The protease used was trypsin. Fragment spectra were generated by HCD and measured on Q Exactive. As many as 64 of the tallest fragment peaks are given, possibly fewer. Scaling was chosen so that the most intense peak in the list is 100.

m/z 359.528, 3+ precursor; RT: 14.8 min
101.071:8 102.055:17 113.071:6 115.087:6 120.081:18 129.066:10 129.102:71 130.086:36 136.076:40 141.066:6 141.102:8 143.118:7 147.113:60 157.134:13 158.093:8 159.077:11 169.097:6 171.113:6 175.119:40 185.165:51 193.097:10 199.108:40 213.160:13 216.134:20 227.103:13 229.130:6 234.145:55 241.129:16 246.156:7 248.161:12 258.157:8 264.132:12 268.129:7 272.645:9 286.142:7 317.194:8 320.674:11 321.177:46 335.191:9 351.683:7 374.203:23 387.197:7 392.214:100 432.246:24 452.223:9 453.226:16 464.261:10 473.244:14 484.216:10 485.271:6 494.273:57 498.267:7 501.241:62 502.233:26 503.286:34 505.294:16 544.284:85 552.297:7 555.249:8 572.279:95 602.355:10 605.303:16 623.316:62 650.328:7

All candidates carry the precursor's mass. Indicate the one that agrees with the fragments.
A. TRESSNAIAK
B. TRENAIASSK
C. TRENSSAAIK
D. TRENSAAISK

The answer is B.

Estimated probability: 99%
Annotation: imm E (102.055) | y1-18 (129.102) | y1-17 (130.086) | y1 (147.113) | y2-18 (216.134) | y2 (234.145) | b2-17 (241.129) | b2 (258.157) | y3 (321.177) | y4-18 (374.203) | b3 (387.197) | y4 (392.214) | a4 (473.244) | b4-17 (484.216) | b4 (501.241) | y5 (505.294) | a5 (544.284) | b5-17 (555.249) | b5 (572.279)